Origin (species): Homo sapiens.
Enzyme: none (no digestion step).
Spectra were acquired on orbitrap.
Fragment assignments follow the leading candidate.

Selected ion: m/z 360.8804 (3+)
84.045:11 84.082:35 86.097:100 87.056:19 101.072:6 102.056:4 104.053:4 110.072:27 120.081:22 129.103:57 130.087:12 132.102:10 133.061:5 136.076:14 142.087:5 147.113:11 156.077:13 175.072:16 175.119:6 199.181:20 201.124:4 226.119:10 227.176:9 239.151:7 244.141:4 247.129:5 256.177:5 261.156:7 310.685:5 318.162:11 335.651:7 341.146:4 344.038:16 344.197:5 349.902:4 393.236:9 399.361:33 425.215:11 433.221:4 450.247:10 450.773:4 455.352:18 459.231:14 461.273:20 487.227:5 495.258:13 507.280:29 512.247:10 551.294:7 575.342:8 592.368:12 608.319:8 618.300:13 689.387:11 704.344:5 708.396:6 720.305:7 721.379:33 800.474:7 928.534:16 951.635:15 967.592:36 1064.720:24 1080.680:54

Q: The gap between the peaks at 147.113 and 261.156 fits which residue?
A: With a residue mass of 114.043, asparagine (N) matches the gap of 114.043.

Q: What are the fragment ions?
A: {"147.113": "y1 +K", "261.156": "y2 +N", "461.273": "y4 +SL", "256.177": "b2 +VR", "393.236": "b3 +H", "507.280": "b4 +N", "310.685": "b5++ +L", "129.103": "y1-H2O", "130.087": "y1-NH3", "239.151": "b2-NH3", "689.387": "b6-H2O", "84.082": "K-NH3 immonium", "86.097": "L/I immonium", "87.056": "N immonium", "110.072": "H immonium"}

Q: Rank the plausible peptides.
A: VRHNLSLNK
Confidence in the match: 0.99
Close rivals: none close

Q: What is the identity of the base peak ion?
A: The ion L/I immonium gives the peak at m/z 86.097; it corresponds to the immonium ion of leucine or isoleucine.